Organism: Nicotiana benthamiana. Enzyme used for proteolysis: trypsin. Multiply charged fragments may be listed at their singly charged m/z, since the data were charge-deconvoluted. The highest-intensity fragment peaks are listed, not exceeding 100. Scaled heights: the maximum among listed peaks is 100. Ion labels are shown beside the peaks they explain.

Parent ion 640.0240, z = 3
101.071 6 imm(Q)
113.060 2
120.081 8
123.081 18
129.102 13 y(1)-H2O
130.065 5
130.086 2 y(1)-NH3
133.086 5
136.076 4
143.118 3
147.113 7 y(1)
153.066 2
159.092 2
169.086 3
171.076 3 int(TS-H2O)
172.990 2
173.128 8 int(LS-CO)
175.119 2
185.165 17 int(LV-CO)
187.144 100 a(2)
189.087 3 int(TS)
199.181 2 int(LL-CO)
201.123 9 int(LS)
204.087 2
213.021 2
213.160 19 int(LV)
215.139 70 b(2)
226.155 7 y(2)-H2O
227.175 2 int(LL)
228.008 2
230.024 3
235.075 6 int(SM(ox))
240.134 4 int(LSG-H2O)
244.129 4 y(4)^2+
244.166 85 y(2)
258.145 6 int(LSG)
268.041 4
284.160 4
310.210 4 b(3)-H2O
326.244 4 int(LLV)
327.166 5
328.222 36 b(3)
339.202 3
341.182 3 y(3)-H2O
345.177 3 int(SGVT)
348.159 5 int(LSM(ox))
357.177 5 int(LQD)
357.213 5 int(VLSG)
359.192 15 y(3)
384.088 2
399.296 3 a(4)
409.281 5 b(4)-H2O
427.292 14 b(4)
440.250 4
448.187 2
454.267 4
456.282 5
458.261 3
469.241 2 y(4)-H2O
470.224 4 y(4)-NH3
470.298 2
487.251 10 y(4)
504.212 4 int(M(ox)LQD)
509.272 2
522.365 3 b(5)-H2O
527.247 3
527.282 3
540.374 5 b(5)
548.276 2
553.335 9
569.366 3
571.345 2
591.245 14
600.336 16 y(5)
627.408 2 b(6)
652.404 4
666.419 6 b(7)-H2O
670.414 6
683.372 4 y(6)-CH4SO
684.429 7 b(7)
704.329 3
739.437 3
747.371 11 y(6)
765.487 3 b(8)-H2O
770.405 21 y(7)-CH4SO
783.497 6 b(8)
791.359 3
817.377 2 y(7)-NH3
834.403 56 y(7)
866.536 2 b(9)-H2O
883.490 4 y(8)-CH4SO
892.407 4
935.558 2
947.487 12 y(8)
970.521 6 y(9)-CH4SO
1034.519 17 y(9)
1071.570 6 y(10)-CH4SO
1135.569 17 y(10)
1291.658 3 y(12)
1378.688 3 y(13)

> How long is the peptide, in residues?
18 amino acid residues.

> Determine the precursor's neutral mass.
The value is 1917.050 Da, the product of (m/z − 1.00728) and 3.

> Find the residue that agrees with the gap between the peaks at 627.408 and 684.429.
With a residue mass of 57.021, glycine (G) matches the gap of 57.021.

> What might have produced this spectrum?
{"TLLVLSGVTSLSM(ox)LQDPK": 0.99}